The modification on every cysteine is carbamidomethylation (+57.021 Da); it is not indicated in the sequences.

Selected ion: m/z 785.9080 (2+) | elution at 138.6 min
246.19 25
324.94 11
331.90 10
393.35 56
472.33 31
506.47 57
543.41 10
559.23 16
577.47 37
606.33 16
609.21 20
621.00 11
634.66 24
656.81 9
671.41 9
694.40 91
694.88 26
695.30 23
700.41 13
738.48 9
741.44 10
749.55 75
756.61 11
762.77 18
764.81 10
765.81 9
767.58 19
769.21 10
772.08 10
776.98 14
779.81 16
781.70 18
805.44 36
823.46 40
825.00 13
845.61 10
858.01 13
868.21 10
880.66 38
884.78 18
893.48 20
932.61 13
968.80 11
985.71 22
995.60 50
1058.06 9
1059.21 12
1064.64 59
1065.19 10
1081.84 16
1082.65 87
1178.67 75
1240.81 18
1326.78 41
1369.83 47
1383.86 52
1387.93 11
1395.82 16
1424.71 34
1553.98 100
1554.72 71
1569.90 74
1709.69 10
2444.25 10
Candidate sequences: {"AIFSASDMNGALFVK": 0.99}
Theoretical neutral mass: 1569.7861 Da | Error: +9.8 ppm | Cleavages seen: 7 of 14 | Order not fixed by the main ion series: A1-M8
Peaks accounted for: 246.19: y2, 393.35: y3, 472.33: b5-H2O, 506.47: y4, 559.23: b6-H2O, 577.47: y5, 634.66: y6, 741.44: y14-H2O++, 776.98: precursor-H2O++, 805.44: b8-H2O, 823.46: b8, 1064.64: y10-NH3, 1178.67: b12, 1424.71: b14

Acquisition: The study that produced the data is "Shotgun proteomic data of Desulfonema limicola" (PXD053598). The biological source of the sample is Desulfonema limicola str. Jadebusen. Conditions of this sample: strain: Jadebusen; material: cells; extract: whole-cell urea/thiourea lysate, tryptic in-solution digest (shotgun). Digestion protease: trypsin. The mass spectrometer used for acquisition was Bruker Daltonics amaZon series. Low-resolution MS/MS; allow 0.5 m/z on fragment masses.